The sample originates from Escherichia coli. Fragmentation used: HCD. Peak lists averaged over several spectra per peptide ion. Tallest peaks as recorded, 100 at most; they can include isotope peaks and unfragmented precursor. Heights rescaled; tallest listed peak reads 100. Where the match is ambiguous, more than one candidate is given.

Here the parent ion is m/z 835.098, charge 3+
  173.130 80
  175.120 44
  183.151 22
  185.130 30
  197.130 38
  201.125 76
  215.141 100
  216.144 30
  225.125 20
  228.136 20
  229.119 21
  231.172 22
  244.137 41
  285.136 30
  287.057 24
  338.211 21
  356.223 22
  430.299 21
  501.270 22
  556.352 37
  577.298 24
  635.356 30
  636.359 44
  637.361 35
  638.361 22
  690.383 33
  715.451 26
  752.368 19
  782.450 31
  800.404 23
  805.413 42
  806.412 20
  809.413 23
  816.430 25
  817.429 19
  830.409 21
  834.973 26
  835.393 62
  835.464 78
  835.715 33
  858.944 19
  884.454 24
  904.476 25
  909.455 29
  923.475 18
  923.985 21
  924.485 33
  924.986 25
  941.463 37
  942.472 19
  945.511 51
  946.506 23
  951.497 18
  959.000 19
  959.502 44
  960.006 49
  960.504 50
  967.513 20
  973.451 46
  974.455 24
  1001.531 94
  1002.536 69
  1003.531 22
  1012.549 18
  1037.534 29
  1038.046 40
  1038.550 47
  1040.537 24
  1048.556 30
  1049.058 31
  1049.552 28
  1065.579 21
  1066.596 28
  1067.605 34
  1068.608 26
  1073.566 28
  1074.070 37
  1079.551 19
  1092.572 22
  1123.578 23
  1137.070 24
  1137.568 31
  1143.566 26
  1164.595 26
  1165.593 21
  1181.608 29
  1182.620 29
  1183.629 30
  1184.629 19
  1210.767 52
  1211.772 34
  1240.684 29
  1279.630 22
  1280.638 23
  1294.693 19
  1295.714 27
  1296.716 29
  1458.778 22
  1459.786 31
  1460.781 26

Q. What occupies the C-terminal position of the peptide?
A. Valine, written V.

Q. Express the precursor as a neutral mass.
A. 2502.272 Da, calculated as (m/z − 1.00728) × 3.

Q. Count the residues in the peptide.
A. Length: 21 residues.

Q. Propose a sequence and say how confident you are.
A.
1) TVIKNPEYFSTYMQEELKALV - 99%

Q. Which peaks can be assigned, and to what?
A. 231.172: y2, 430.299: y4, 201.125: b2, 556.352: b5, 782.450: b7, 945.511: b8, 1092.572: b9, 1280.638: b11, 1037.534: b17^2, 1137.070: b19^2, 1143.566: y19-NH3^2, 636.359: b6-NH3, 173.130: a2, 637.361: b6-NH3 M+1, 638.361: b6-NH3 M+2, 946.506: b8 M+1, 1038.046: b17^2 M+1, 1038.550: b17^2 M+2, 1137.568: b19^2 M+1

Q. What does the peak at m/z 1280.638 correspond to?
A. m/z 1280.638 represents b11, namely the first 11 residues (TVIKNPEYFST), charge 1+.